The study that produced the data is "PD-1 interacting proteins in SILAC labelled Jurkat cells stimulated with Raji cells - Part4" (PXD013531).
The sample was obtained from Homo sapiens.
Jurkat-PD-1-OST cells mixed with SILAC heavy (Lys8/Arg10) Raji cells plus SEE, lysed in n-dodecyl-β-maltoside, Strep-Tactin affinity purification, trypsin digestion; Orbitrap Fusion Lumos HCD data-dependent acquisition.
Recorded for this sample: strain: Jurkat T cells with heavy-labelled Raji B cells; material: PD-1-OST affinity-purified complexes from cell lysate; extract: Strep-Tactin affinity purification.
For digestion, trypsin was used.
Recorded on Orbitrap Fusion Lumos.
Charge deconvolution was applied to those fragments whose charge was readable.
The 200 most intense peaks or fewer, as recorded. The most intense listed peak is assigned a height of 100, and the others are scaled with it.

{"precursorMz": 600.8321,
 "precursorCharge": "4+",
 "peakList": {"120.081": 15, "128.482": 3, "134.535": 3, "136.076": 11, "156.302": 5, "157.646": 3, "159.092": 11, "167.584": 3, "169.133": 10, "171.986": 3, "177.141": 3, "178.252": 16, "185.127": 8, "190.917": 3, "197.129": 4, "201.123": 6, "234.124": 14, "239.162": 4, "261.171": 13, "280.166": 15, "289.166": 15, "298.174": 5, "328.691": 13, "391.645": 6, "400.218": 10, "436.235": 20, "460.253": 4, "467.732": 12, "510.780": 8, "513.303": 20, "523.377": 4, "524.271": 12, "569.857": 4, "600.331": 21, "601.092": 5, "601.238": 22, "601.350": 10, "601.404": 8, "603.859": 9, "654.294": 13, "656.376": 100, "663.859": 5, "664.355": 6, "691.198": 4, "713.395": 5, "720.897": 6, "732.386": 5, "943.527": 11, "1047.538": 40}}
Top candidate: HHGPQTLYLPVTLSSIPVFQR(+10), high, 90%
Modifications: a heavy SILAC label on R21
Elemental formula: C105[13C]6H172N26[15N]4O29
Calculated mass: 2399.2989 Da
Precursor error: +0.2 ppm
Backbone bonds with an ion: 7 of 20
Measured neutral mass: 2399.299 Da
Residues the ladder does not order: H1-Y8, P10-L13, S14-I16, F19-Q20
Fragment ions: 120.08: immonium F | 136.08: immonium Y | 169.13: int. PV-28 | 185.13: y_1 | 197.13: int. PV | 201.12: int. VT | 280.17: y_4^2 | 298.17: int. PVT | 328.69: y_5^2 | 460.25: y_3 | 467.73: b_8^2 | 524.27: b_9^2 | 656.38: y_5 | 663.86: b_12-18^2 | 664.36: b_12-18^2 M+1 | 720.90: b_13-17^2 | 943.53: y_8 | 1047.54: b_9